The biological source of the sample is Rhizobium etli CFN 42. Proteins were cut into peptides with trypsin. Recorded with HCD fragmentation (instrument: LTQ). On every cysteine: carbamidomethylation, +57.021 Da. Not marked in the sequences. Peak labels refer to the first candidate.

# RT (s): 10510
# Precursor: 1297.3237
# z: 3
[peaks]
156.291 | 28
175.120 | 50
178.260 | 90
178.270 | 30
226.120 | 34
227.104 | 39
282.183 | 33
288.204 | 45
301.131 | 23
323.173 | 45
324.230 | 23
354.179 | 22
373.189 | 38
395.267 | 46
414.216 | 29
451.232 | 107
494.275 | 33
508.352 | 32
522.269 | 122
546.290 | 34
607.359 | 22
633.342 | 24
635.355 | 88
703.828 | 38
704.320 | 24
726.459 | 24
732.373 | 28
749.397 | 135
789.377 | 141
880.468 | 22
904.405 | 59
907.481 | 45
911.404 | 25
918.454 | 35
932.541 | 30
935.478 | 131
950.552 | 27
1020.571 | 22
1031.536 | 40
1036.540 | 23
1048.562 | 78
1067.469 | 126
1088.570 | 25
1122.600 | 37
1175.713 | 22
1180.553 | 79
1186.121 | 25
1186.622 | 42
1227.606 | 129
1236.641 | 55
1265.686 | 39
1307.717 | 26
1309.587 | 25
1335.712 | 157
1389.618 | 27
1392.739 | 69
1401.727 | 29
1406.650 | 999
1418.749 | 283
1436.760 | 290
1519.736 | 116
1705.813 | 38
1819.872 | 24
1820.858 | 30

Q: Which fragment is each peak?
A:
mz,ion
175.12,y1
226.12,PQ internal
227.10,PE internal
282.18,b3
288.20,y2
301.13,NW internal
323.17,PPQ internal
324.23,PII internal
354.18,PQQ internal
395.27,b4
414.22,LNW internal
451.23,PPQQ internal
508.35,b5
522.27,PPQQA internal
546.29,y4
635.36,PPQQAL internal
703.83,y11++
726.46,b7
789.38,y6
904.41,y7
932.54,b9-H2O
935.48,b18-NH3++
950.55,b9
1067.47,y8
1122.60,b11
1180.55,y9
1186.12,b22++
1186.62,b22++ 13C
1227.61,y20++
1236.64,b12
1307.72,a13
1309.59,y10
1335.71,b13
1389.62,y11-NH3
1406.65,y11
1418.75,b14-H2O
1436.76,b14
1519.74,y12
1705.81,y13
1819.87,y14

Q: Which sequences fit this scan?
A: APIIIFASHGDNVTPPQQALNWIPEIYDNEEEIR, 99%

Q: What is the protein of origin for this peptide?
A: Hypothetical conserved protein (RHE_PD00079, Q8KL08), residues 397 to 430.

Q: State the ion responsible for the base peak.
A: m/z 1406.650 is assigned as y11, that is, the last 11 residues (PEIYDNEEEIR), charge 1+.

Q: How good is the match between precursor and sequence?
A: From the calculated m/z, 1297.3180, an error of +4.4 ppm follows.

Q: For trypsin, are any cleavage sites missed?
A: No missed cleavages.